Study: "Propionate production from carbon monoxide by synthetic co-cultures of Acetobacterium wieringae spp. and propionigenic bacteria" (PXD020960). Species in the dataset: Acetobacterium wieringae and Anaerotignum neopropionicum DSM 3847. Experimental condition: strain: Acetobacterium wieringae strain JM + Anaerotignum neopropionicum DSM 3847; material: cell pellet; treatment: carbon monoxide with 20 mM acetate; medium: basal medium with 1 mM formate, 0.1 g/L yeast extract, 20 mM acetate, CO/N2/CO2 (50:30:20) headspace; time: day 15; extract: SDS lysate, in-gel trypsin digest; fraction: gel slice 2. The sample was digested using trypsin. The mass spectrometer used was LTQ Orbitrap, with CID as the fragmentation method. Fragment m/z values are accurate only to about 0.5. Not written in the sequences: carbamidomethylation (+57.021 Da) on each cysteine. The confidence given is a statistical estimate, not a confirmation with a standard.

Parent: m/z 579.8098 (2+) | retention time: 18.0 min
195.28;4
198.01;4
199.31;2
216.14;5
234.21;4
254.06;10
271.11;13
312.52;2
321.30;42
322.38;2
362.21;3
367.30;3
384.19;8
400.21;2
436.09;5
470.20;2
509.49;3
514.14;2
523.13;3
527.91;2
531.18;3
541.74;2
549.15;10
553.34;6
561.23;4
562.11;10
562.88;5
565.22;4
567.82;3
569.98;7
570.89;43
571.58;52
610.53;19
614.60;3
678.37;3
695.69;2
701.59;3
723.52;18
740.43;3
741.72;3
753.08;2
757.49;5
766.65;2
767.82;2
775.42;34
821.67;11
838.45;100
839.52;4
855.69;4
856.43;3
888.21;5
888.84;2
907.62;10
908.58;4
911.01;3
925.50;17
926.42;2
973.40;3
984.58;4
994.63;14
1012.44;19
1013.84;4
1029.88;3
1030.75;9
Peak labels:
- y2, 234.21
- y3, 321.30
- y4, 436.09
- y5, 549.15
- y6, 678.37
- y7, 775.42
- b2, 271.11
- b3, 384.19
- b5, 610.53
- b6, 723.52
- b7, 838.45
- b8, 925.50
- b9, 1012.44
- y2-H2O, 216.14
- y5-H2O, 531.18
- y7-H2O, 757.49
- b2-NH3, 254.06
- b3-NH3, 367.30
- b8-H2O, 907.62
- b9-H2O, 994.63
- precursor-H2O^2, 570.89
- b7 isotope, 839.52
- b8 isotope, 926.42
Proposed peptide: NRIPELDSSK
Confidence in the match: 0.99
Alternatives: none in contention
Monoisotopic mass: 1157.6041 Da | Share of listed intensity explained: 66% | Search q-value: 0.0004 | Neutral mass: 1157.605 Da | Termini: one end was not made by the enzyme | Order taken from the database: N1-R2